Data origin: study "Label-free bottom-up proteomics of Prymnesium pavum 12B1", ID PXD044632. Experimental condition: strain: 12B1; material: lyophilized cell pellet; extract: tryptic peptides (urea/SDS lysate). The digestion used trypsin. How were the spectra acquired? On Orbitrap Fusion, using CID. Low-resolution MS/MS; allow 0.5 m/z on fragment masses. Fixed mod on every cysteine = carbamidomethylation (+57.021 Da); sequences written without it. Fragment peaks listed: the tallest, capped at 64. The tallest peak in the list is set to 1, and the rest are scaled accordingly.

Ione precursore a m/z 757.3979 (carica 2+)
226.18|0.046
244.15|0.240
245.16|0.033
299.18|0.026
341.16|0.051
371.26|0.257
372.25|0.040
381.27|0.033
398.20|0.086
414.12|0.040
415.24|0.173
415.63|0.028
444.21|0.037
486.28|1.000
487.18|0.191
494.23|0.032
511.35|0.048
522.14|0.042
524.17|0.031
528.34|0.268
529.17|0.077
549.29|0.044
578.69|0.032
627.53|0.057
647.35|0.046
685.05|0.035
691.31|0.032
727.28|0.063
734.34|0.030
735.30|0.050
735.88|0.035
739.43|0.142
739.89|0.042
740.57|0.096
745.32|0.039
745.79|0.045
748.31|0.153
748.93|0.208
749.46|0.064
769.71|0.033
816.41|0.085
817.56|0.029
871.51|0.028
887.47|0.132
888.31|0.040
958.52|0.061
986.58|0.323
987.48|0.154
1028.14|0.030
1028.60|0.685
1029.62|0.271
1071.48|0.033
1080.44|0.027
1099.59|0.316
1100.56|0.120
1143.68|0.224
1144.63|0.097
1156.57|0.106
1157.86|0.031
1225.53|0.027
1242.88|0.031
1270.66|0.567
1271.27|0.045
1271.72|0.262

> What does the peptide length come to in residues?
A total of 15 residues.

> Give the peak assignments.
b4 486.28; y11 1028.60; b13 1270.66; b10 986.58; b11 1099.59; y11 isotope 1029.62; y5 528.34; b3 371.26; y2 244.15; y12 1143.68; b4 isotope 487.18; y4 415.24; b10 isotope 987.48; prec-18^2+ 748.31; b9 887.47; b11 isotope 1100.56; b12 1156.57; y12 isotope 1144.63; y4-17 398.20; b8 816.41; y5 isotope 529.17; b7-18 727.28; a10 958.52; y6 627.53; y3-17 341.16; y5-17 511.35; y2-18 226.18; b9 isotope 888.31; b3 isotope 372.25; b7 745.32; b8 isotope 817.56

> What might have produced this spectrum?
1. RVDDGTTAAVIGNPK, probability 0.99

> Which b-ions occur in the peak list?
b3, b4, b7, b8, b9, b10, b11, b12 and b13.